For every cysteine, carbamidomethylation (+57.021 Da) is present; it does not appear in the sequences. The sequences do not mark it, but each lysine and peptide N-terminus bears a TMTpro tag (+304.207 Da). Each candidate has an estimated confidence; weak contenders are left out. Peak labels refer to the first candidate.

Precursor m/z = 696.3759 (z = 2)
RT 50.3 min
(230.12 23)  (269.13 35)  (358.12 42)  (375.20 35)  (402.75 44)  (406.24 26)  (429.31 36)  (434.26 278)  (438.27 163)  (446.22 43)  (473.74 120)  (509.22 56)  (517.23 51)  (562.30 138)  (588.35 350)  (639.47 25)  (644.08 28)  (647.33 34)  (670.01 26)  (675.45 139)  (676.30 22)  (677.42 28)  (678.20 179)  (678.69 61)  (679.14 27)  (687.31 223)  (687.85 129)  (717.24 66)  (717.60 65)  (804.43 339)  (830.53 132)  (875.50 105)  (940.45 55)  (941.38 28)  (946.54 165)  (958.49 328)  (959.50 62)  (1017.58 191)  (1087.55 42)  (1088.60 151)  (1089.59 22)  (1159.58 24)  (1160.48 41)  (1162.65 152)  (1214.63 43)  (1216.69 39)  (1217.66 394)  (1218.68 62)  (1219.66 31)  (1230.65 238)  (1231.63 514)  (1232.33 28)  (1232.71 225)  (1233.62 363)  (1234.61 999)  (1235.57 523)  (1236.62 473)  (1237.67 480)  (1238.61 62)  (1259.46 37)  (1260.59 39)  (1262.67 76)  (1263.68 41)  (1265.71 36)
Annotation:
- 375.20: y(3)+ +AER
- 446.22: y(4)+ +A
- 517.23: y(5)+ +A
- 588.35: y(6)+ +A
- 830.53: y(8)+ +LE
- 958.49: y(9)+ +Q
- 434.26: b(1)+ +E
- 562.30: b(2)+ +Q
- 675.45: b(3)+ +L
- 804.43: b(4)+ +E
- 875.50: b(5)+ +A
- 946.54: b(6)+ +A
- 1017.58: b(7)+ +A
- 1088.60: b(8)+ +A
- 1217.66: b(9)+ +E
- 358.12: y(3)-NH3+
- 429.31: y(4)-NH3+
- 940.45: y(9)-H2O+
- 406.24: a(1)+
- 647.33: a(3)+
- 687.31: p-H2O++
- 676.30: b(3)+ M+1
- 941.38: y(9)-H2O+ M+1
- 959.50: y(9)+ M+1
- 1089.59: b(8)+ M+1
- 1218.68: b(9)+ M+1
Interpretation: EQLEAAAAER, probability 0.99
PTMs: only the fixed ones
Chemical formula: C52[13C]7H99N15[15N]2O21
Calculated mass: 1390.7377 Da
Explained intensity: 38%
Protein match: Phosphoenolpyruvate-protein phosphotransferase (KY5_1120, A0A291Q3P3)
Protein positions: 233-242
Protein's organism: Streptomyces formicae

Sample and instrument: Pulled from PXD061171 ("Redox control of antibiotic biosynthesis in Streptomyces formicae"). The sample was obtained from Streptomyces formicae. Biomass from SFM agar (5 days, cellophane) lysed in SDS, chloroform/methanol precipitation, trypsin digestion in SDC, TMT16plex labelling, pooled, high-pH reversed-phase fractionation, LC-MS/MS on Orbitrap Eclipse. Recorded for this sample: material: whole-cell biomass; medium: SFM agar; time: 5 days growth. Peptides were produced with trypsin as the protease. Recorded with CID fragmentation (instrument: Orbitrap Eclipse). Fragments were measured at unit resolution, so match them within 0.5 m/z.